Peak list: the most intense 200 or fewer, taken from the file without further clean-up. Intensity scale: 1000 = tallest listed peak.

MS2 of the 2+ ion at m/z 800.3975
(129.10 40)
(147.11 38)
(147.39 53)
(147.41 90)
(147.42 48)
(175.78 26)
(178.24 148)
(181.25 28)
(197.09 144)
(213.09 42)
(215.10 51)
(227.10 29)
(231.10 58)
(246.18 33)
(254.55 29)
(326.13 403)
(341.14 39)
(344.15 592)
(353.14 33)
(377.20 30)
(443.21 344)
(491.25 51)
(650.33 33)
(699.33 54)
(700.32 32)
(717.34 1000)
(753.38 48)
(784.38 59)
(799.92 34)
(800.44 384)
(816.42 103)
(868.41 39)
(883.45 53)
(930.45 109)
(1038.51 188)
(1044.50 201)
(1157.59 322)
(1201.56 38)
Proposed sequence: (+42.01)-ATEVINNVPENTEK
ID confidence: very high
Modified residues: acetylation on the N-terminus
Chemical formula: C67H110N18O27
Calculated monoisotopic mass: 1598.7788 Da
Precursor mass error: +1.0 ppm
Cleavages seen: 10 of 13
Measured neutral mass: 1598.780 Da
Order taken from the database: A1-T2, P9-E10, T12-E13
Peaks accounted for: 717.34 is y6+; 344.15 is b3+; 326.13 is b3-H2O+; 443.21 is b4+; 1157.59 is y10+; 1044.50 is y9+; 197.09 is b2-H2O+; 930.45 is y8+; 816.42 is y7+; 784.38 is b7+; 231.10 is int(TE); 699.33 is y6-H2O+; 883.45 is b8+; 215.10 is b2+; 491.25 is y4+; 213.09 is int(TE-H2O); 129.10 is y1-H2O+; 341.14 is int(PEN); 147.11 is y1+; 700.32 is y6-NH3+; 377.20 is y3+; 227.10 is int(PE)

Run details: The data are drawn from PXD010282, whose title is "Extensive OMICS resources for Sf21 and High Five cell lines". Species in the dataset: Spodoptera frugiperda and Trichoplusia ni. Sample details: strain: High Five; material: cells; extract: tryptic peptides, high pH reversed-phase prefractionated; method: MaxQuant Andromeda peak list, HCD FTMS. The peptides result from digestion with trypsin. Where isotope peaks gave a fragment's charge, it was converted to its singly charged m/z.